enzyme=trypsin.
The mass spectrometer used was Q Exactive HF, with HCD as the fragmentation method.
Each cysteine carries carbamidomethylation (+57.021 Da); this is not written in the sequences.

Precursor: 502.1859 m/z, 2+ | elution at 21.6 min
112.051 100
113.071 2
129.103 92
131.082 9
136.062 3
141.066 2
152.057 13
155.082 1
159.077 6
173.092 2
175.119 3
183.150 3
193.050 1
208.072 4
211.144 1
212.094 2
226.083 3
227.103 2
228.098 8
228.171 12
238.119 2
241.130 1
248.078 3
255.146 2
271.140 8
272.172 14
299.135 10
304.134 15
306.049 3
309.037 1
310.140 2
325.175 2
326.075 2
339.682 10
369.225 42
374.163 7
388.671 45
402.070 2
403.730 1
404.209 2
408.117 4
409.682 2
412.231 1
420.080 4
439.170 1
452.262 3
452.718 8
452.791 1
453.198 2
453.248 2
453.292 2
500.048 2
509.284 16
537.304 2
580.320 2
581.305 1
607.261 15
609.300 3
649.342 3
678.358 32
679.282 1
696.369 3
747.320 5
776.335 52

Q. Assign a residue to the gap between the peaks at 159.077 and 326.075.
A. The separation is 166.998, consistent with serine (S) with phosphorylation at residue mass 166.998.

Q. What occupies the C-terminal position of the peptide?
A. Arginine (R)

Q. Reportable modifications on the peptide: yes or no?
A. Modified: yes (phosphorylation on S3 and phosphorylation on S7).

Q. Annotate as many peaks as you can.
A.
y1: 175.119
y2: 272.172
y3: 439.170
y5: 607.261
y5++: 304.134
b2: 159.077
b3: 326.075
y2-NH3: 255.146
y4-H3PO4: 412.231
y5-H3PO4: 509.284
y6-H3PO4: 580.320
y7-H3PO4: 747.320
y7-H3PO4++: 374.163
y8-H3PO4++: 409.682
b2-H2O: 141.066
b3-H3PO4: 228.098
b4-H3PO4: 299.135
a2: 131.082
prec-H3PO4++: 453.198

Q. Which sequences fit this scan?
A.
  SAS[Phospho]APAS[Phospho]PR, 0.99

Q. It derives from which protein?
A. Catenin delta-2 (CTNND2, Q9UQB3), residues 1070 to 1078.

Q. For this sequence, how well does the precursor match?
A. With a calculated m/z of 502.1859, the error comes to 0.0 ppm.

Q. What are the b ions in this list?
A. b2 and b3.

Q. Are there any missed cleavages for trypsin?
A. The peptide contains none.